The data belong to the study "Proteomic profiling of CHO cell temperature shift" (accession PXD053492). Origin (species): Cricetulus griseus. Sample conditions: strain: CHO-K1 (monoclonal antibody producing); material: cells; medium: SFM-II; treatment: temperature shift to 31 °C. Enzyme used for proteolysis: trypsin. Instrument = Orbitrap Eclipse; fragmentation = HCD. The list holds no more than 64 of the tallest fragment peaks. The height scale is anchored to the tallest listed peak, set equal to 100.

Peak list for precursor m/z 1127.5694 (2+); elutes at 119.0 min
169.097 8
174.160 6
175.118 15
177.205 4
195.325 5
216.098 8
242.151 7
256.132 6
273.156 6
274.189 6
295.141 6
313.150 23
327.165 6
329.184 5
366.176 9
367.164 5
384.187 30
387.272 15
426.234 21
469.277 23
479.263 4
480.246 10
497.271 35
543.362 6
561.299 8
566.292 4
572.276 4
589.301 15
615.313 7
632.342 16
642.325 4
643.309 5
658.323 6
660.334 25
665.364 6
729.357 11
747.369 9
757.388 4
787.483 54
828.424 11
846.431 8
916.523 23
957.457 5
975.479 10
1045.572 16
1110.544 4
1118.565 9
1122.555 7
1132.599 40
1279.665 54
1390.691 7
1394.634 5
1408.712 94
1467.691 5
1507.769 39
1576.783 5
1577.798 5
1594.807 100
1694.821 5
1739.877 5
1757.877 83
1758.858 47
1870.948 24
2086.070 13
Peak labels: {"175.118": "y(1)", "274.189": "y(2)", "387.272": "y(3)", "543.362": "y(5)", "787.483": "y(7)", "916.523": "y(8)", "1045.572": "y(9)", "1132.599": "y(10)", "1279.665": "y(11)", "1408.712": "y(12)", "1507.769": "y(13)", "1594.807": "y(14)", "1757.877": "y(15)", "1870.948": "y(16)", "2086.070": "y(18)", "169.097": "b(2)", "256.132": "b(3)", "384.187": "b(4)", "497.271": "b(5)", "660.334": "b(6)", "747.369": "b(7)", "846.431": "b(8)", "975.479": "b(9)", "1122.555": "b(10)", "1390.691": "y(12)-H2O", "1576.783": "y(14)-H2O", "1577.798": "y(14)-NH3", "1739.877": "y(15)-H2O", "366.176": "b(4)-H2O", "367.164": "b(4)-NH3", "479.263": "b(5)-H2O", "480.246": "b(5)-NH3", "642.325": "b(6)-H2O", "643.309": "b(6)-NH3", "729.357": "b(7)-H2O", "828.424": "b(8)-H2O", "957.457": "b(9)-H2O", "469.277": "a(5)", "632.342": "a(6)", "1118.565": "precursor-H2O++", "216.098": "int(SQ)", "242.151": "int(QL)", "295.141": "int(PSQ-H2O)", "313.150": "int(PSQ)", "329.184": "int(SQL)", "426.234": "int(PSQL)", "589.301": "int(PSQLY)"}
Possible sequences:
  APSQLYSVEFSEEPFGVIVR	99%
Modified residues: none
Elemental formula: C104H156N24O32
Calculated mass: 2253.1317 Da
Precursor mass error: -3.3 ppm
Matched intensity: 88%
Bonds covered: 16 of 19
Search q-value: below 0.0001
Precursor neutral mass: 2253.124 Da
Residues the ladder does not order: A1-P2, P14-F15, G16-V17